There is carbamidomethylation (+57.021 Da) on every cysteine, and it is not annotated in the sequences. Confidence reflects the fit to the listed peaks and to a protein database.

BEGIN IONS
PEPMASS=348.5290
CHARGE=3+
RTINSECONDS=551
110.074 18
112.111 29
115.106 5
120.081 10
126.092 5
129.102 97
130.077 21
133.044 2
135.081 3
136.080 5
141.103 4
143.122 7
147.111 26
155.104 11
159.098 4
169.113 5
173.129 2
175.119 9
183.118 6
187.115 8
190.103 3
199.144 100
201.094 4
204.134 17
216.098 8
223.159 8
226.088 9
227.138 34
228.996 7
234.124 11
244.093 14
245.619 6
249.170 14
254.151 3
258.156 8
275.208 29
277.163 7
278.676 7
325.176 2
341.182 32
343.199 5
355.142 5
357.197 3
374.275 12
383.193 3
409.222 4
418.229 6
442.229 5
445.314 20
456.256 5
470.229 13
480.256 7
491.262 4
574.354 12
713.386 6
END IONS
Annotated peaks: 199.144 [a2], 129.102 [y1-H2O], 227.138 [b2], 341.182 [b3], 275.208 [y2], 147.111 [y1], 445.314 [y4], 244.093 [int(NE)], 470.229 [b4], 574.354 [y5], 374.275 [y3], 216.098 [int(NE-CO)], 223.159 [y4++], 278.676 [y5-H2O++], 343.199 [y6-H2O++], 442.229 [a4], 409.222 [y7++]
What it could be:
1. (+26)-SLNEEAVKK (85%)
Monoisotopic mass: 1042.5659 Da; Explained intensity: 60%; Bonds covered: 7 of 8; Protein's organism: Homo sapiens; Precursor neutral mass: 1042.565 Da

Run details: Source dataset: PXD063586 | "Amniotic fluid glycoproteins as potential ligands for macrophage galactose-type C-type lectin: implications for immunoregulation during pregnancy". Source organism: Homo sapiens. Conditions of this sample: material: amniotic fluid. Digestion was done with trypsin. Measurements were performed with Orbitrap Exploris 480 as the instrument.